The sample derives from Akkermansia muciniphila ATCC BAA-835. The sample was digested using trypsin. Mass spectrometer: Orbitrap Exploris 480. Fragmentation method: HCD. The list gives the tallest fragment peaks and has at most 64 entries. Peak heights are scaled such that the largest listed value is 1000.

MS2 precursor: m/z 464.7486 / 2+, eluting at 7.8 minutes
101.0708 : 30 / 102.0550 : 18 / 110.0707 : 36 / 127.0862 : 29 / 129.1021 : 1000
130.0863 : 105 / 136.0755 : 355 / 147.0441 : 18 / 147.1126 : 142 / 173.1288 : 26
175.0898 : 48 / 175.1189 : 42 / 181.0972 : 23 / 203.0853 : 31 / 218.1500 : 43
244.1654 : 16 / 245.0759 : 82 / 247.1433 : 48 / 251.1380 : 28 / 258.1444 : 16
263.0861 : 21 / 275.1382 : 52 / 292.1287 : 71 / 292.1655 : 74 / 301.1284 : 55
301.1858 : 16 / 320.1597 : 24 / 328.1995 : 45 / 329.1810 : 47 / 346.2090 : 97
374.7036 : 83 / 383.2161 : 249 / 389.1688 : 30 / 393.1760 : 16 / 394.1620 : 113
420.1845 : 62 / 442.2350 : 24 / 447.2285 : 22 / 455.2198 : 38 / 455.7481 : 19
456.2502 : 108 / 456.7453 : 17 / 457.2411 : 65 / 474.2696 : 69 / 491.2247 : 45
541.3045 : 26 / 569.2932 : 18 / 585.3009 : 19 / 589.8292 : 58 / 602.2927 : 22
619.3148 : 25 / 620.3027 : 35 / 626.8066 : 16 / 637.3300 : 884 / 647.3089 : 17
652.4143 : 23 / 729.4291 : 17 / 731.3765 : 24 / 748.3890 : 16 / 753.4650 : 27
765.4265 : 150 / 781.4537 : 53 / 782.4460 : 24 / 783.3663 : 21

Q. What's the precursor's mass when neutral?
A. Taking the proton mass 1.00728 off the m/z and then multiplying by 2 gives 927.483 Da.

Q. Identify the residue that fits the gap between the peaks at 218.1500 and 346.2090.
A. A difference of 128.0590 is observed; it matches glutamine (Q), residue mass 128.0586.

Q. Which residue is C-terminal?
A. K, that is, lysine.

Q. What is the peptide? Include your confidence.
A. YKYQQAK - 0.99

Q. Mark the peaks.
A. imm. Q 101.0708 | y1-H2O 129.1021 | y1-NH3 130.0863 | imm. Y 136.0755 | y1 147.1126 | y2 218.1500 | b2-NH3 275.1382 | YQ internal 292.1287 | b2 292.1655 | y3-H2O 328.1995 | y3-NH3 329.1810 | y3 346.2090 | y6-NH3 2+ 374.7036 | y6 2+ 383.2161 | YQQ internal 420.1845 | y4-NH3 457.2411 | y4 474.2696 | YQQA internal 491.2247 | y5-NH3 620.3027 | y5 637.3300 | y6 765.4265

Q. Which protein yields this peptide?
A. Translation initiation factor IF-3 (infC, B2UMJ5), residues 81 to 87.

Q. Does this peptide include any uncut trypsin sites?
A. 1 found, after K2.

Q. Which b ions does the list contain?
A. b2.